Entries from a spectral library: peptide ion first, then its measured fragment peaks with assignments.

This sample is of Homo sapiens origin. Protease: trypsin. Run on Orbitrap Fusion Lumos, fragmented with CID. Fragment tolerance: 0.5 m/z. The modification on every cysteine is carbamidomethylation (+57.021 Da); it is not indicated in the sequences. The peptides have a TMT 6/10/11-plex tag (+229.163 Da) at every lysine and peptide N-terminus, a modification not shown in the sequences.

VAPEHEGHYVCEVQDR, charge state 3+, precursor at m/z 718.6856
382.11: 22 [b5^2 or b2-18]; 400.23: 16 [b2]; 446.74: 23 [b6^2]; 475.04: 30; 517.24: 18 [y4]; 529.91: 67
543.79: 53 [b8^2]; 603.44: 30 [y9^2]; 611.35: 58; 614.26: 15; 625.42: 70 [b9^2]; 626.32: 36
631.76: 18 [y10^2]; 637.55: 79; 640.28: 17; 646.22: 16 [y5]; 660.54: 28; 671.81: 29
673.24: 21; 674.79: 45 [b10^2]; 678.03: 100; 683.17: 47; 684.22: 17; 684.88: 17
686.01: 34; 687.04: 33; 687.96: 18; 688.94: 15; 691.96: 34; 694.69: 15
696.32: 19 [y11^2]; 697.26: 89; 698.55: 26; 702.21: 15; 703.09: 19; 704.00: 19
705.15: 24; 706.85: 18; 707.57: 17; 709.40: 28; 712.30: 26; 713.03: 17 [p-18^3]
727.33: 16; 741.91: 20; 763.39: 26 [b5]; 764.92: 39 [y12^2]; 806.27: 56 [y6]; 807.57: 16
819.57: 36 [b12^2]; 849.88: 19; 862.53: 33; 878.23: 17 [y14^2]; 892.44: 24 [b6]; 905.38: 80 [y7]
906.35: 26 [y7 M+1]; 913.34: 19 [y15^2]; 933.26: 19 [b14^2]; 949.42: 20 [b7]; 990.25: 50 [b15^2]; 990.91: 41
999.01: 43; 1068.44: 60 [y8]; 1069.42: 16 [y8 M+1]; 1262.46: 15 [y10]
Confidence: confident